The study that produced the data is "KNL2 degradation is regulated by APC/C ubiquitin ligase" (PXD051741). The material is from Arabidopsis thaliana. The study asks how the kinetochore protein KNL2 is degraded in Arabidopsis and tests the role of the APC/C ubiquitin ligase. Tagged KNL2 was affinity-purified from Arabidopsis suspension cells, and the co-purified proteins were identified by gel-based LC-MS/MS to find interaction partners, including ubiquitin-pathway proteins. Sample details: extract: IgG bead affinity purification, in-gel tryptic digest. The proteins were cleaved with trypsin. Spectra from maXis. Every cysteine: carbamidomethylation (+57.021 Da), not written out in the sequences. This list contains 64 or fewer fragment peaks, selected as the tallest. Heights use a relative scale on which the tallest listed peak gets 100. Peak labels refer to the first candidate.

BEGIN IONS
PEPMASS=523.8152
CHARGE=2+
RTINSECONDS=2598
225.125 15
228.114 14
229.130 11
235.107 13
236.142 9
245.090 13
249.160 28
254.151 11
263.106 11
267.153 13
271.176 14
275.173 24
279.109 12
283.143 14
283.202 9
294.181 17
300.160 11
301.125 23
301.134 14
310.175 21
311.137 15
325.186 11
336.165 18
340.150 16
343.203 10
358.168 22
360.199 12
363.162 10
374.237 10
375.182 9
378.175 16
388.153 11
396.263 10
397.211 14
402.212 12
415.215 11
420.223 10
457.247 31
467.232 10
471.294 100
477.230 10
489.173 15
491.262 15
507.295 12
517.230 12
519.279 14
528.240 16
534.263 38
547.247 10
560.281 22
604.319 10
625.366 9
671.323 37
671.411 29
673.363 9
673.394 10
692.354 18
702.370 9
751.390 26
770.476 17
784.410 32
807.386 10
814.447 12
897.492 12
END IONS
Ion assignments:
- y_3 +GAK, 275.17
- y_4 +V, 374.24
- y_5 +P, 471.29
- y_7 +SL, 671.41
- y_8 +V, 770.48
- b_6, 673.39
- a_2, 249.16
- internal PVG, 254.15
- internal PVGA, 325.19
Peptide: YLVSLPVGAK (99%)
Chemical formula: C50H83N11O13 | Cleavages seen: 5 of 9 | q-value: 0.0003 | Order not fixed by the main ion series: Y1-L2, S4-L5, G8-K10